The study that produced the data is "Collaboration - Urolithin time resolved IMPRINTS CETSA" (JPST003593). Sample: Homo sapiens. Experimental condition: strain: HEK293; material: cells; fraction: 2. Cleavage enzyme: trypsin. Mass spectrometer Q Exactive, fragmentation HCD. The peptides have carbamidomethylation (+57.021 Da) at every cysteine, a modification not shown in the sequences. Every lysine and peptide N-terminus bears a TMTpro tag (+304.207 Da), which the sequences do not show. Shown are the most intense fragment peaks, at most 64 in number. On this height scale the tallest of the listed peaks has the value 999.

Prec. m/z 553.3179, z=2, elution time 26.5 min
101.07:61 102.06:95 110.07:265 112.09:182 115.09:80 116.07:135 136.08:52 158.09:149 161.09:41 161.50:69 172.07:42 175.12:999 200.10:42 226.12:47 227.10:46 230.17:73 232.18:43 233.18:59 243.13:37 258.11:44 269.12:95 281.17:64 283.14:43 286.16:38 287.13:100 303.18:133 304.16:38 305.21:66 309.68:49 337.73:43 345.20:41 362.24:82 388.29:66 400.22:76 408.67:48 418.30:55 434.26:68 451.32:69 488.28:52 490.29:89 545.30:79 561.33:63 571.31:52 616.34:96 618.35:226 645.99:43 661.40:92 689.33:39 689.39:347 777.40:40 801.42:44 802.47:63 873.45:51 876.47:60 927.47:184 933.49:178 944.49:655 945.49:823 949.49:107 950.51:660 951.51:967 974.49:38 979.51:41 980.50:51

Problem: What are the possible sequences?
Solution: GQAGALER (0.99)

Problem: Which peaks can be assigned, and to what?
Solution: y1 = 175.12; y2 = 304.16; y4 = 488.28; y5 = 545.30; y6 = 616.34; b1 = 362.24; b2 = 490.29; b3 = 561.33; b4 = 618.35; b5 = 689.39; b6 = 802.47; y1-NH3 = 158.09; y2-NH3 = 287.13; y3-NH3 = 400.22; a5 = 661.40; AGA internal = 200.10; Q immonium = 101.07; E immonium = 102.06; R-NH3 immonium = 112.09; whole tag = 305.21

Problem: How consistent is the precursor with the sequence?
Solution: Error in ppm: 0.0 (calculated m/z 553.3179).

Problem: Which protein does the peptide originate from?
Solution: Threonine--tRNA ligase, mitochondrial (TARS2, Q9BW92), residues 573 to 580.

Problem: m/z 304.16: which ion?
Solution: The signal at m/z 304.16 is annotated y2: the last 2 residues (ER), charge 1+.

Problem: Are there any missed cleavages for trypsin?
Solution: None.